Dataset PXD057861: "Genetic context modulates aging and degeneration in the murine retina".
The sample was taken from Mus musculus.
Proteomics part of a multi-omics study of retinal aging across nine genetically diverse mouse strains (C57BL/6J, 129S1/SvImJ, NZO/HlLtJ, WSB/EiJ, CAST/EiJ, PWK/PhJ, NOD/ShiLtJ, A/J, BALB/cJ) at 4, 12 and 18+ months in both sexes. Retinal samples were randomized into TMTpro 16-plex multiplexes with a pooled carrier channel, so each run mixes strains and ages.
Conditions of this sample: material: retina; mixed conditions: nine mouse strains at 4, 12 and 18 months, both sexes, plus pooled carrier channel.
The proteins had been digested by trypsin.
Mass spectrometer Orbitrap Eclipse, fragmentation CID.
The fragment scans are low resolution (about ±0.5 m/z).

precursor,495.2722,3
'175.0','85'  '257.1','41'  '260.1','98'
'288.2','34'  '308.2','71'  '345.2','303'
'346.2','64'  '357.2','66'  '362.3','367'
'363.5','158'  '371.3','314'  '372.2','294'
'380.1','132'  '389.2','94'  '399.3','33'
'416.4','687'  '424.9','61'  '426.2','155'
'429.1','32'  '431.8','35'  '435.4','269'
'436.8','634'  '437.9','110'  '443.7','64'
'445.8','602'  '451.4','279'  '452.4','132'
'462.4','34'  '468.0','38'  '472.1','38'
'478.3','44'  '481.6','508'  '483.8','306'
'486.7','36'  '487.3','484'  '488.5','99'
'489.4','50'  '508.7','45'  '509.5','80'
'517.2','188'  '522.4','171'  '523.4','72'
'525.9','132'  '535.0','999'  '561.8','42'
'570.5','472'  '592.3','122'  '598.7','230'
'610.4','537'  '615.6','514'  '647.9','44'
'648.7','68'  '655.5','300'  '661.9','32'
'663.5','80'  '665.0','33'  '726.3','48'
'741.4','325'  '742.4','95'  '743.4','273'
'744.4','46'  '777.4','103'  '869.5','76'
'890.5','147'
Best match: [TMTpro]-GFTMQQAAGLR (confidence 0.99)
PTMs: a TMTpro tag on the N-terminus; Error: +0.7 ppm; Cleavages seen: 10 of 10; Protein match: Retinaldehyde-binding protein 1 (Rlbp1, Q9Z275); Position in protein: 206-216; Species: Mus musculus; Residues the ladder does not order: none
Peak annotations: y1 at 175.0, y2 at 288.2, y6²⁺ at 308.2, y3 at 345.2, b1 at 362.3, y4-NH3 at 399.3, y4 at 416.4, b5²⁺ at 435.4, y5 at 487.3, b2 at 509.5, b7-H2O²⁺ at 525.9, b7²⁺ at 535.0, b8²⁺ at 570.5, b3-H2O at 592.3, b9²⁺ at 598.7, b3 at 610.4, b10²⁺ at 655.5, b4 at 741.4, b4 M+1 at 742.4, y7 at 743.4, y7 M+1 at 744.4, b5 at 869.5